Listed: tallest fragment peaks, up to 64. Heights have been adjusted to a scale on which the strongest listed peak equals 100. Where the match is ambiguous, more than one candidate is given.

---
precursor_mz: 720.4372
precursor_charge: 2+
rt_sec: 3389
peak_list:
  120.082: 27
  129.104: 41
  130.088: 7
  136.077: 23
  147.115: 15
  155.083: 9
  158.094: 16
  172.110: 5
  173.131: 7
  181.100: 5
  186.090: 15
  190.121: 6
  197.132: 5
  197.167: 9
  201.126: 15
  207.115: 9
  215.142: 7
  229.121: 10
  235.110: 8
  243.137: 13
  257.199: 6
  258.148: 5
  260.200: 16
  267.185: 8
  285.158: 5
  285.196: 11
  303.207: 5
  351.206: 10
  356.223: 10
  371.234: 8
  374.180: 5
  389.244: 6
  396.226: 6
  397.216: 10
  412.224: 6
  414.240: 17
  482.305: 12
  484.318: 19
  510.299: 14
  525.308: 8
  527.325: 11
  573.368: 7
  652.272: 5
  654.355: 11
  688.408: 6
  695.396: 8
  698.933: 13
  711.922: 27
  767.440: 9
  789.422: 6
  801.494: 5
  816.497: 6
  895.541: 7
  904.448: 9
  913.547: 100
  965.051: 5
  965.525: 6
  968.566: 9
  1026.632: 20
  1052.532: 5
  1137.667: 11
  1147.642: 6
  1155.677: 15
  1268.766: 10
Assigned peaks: y1 +K 147.115 | y2 +I 260.200 | y3 +E 389.244 | y5 +AI 573.368 | y8 +SGV 816.497 | y9 +P 913.547 | y10 +L 1026.632 | y11 +E 1155.677 | y12 +L 1268.766 | b1 +(+43.01)-K 172.110 | b2 +L 285.196 | b3 +E 414.240 | b4 +L 527.325 | y1-H2O 129.104 | y1-NH3 130.088 | y3-H2O 371.234 | y4-H2O 484.318 | y9-H2O 895.541 | y11-H2O 1137.667 | b2-H2O 267.185 | b3-H2O 396.226 | b3-NH3 397.216 | b4-NH3 510.299 | a2 257.199 | parent-NH3++ 711.922 | int(LE-CO) 215.142 | int(LE) 243.137 | int(LEL) 356.223 | int(PSGVA) 412.224 | int(PSGVAI) 525.308
First choice: (+43.01)-KLELPSGVAIEIK
Reliability: 0.90
Modifications: carbamylation on the N-terminus
Calculated monoisotopic mass: 1438.8395 Da
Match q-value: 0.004
Organism: Leuconostoc gelidum
Observed mass: 1438.860 Da

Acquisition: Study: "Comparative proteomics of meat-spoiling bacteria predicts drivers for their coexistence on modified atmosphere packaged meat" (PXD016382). Peptides were produced with trypsin as the protease. The fragmentation method was HCD, and the measurements were made on Q Exactive HF-X.